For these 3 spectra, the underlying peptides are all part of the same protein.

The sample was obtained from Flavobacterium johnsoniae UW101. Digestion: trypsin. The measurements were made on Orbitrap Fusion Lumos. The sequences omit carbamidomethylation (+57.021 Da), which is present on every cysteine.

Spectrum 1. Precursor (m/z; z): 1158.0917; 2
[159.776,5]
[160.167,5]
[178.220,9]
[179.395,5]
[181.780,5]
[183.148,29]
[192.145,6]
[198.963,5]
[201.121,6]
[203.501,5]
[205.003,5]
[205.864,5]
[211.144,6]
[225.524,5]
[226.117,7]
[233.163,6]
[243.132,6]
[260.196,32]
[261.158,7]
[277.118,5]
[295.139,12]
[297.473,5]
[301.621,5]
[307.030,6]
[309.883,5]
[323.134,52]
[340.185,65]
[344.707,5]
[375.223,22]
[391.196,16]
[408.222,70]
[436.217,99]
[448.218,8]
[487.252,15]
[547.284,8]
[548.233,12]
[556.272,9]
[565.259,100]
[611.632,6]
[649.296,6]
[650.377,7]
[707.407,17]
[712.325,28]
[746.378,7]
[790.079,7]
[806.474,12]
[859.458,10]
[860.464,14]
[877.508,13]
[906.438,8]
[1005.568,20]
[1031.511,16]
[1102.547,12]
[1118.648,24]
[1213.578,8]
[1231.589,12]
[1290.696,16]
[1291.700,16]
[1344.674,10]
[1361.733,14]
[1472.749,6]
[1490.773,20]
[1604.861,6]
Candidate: [-17.0265]-QNPIEFIEAGDIGAAVGFKDIK [99%]
Interpreted peaks: 565.259: b5 | 436.217: b4 | 408.222: a4 | 340.185: PIE internal | 323.134: b3 | 260.196: y2 | 183.148: PI-CO internal | 712.325: b6 | 1118.648: y11 | 375.223: y3 | 1490.773: y15 | 1005.568: y10 | 707.407: y6 | 1291.700: y13 iso1 | 1290.696: y13 | 391.196: FKD internal | 487.252: PIEF internal | 1361.733: y14 | 877.508: y8 | 548.233: b5-NH3 | 295.139: a3 | 806.474: y7 | 448.218: GFKD internal | 261.158: FI internal | 650.377: y5 | 233.163: FI-CO internal | 243.132: IE internal | 211.144: PI internal | 1472.749: y15-H2O | 277.118: EF internal

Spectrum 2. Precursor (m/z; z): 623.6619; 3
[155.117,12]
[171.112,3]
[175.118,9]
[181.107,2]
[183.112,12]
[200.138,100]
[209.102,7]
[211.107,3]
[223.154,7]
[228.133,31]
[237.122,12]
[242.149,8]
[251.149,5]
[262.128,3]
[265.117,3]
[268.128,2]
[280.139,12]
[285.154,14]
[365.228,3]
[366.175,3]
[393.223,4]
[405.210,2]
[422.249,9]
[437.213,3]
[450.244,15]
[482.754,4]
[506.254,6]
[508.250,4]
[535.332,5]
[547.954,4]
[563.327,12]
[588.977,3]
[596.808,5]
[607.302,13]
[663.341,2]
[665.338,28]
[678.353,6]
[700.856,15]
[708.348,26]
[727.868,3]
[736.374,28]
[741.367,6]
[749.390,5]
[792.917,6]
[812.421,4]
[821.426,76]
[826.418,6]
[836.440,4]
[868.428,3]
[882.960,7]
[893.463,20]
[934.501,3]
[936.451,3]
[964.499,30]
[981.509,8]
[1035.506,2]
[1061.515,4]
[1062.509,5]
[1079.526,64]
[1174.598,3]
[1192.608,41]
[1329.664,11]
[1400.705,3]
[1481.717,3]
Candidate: NIGIAAHIDAGKTTTTER [99%]
Interpreted peaks: 200.138: a2 | 821.426: y16++ | 1079.526: y10 | 1192.608: y11 | 228.133: b2 | 964.499: y9 | 736.374: y14++ | 665.338: y12++ | 708.348: y6 | 893.463: y8 | 700.856: y13++ | 285.154: b3 | 607.302: y5 | 280.139: AAH internal | 1329.664: y12 | 175.118: y1 | 242.149: GIA internal | 209.102: AH internal | 223.154: HI-CO internal | 792.917: y15++ | 506.254: y4 | 251.149: HI internal | 596.808: y11++ | 1062.509: y10-NH3 | 812.421: y16-H2O++ | 482.754: y9++ | 393.223: IAAH internal | 1061.515: y10-H2O | 836.440: y7 | 547.954: y16+++ | 437.213: AHID internal | 211.107: b2-NH3 | 1400.705: y13 | 366.175: HID internal | 171.112: IG internal | 727.868: y14-NH3++ | 1174.598: y11-H2O | 405.210: y3 | 268.128: b3-NH3 | 181.107: AH-CO internal

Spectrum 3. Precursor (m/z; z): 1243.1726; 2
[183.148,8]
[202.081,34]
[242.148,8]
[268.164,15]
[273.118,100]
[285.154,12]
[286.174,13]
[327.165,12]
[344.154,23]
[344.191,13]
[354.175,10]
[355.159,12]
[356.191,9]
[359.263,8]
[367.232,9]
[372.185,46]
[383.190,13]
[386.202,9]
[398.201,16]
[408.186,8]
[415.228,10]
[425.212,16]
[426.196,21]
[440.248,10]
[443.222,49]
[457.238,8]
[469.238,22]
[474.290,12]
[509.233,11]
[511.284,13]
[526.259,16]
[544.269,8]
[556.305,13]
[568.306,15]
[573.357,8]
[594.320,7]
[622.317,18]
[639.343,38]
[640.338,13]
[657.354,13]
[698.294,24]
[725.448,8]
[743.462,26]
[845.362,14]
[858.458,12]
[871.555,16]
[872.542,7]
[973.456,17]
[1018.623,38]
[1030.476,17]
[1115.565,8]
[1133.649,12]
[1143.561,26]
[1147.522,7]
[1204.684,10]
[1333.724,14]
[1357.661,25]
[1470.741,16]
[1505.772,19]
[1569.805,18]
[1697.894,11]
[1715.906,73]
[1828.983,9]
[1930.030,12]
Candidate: SNAVAITLPIGDEADFKGIVDLVK [99%]
Interpreted peaks: 273.118: b3 | 1715.906: y16 | 443.222: b5 | 372.185: b4 | 1018.623: y9 | 639.343: b7-H2O | 202.081: b2 | 743.462: y7 | 426.196: b5-NH3 | 1505.772: y14 | 425.212: b5-H2O | 871.555: y8 | 268.164: PIG internal | 1333.724: y12 | 657.354: b7 | 344.191: a4 | 383.190: PIGD internal | 556.305: b6 | 286.174: AIT internal | 858.458: y16++ | 1930.030: y18 | 285.154: NAV internal | 355.159: b4-NH3 | 1133.649: y10 | 474.290: y4 | 1697.894: y16-H2O | 1204.684: y11 | 415.228: a5 | 354.175: b4-H2O | 1828.983: y17 | 356.191: NAVA internal | 573.357: y5 | 725.448: y7-H2O | 359.263: y3 | 242.148: AVA internal

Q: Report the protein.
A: Elongation factor G (fusA, A5FMY3).

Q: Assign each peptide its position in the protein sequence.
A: NIGIAAHIDAGKTTTTER (10-27), SNAVAITLPIGDEADFKGIVDLVK (168-191), QNPIEFIEAGDIGAAVGFKDIK (382-403).

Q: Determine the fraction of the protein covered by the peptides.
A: Residues covered: 64; residues in the protein: 718; coverage: 9%.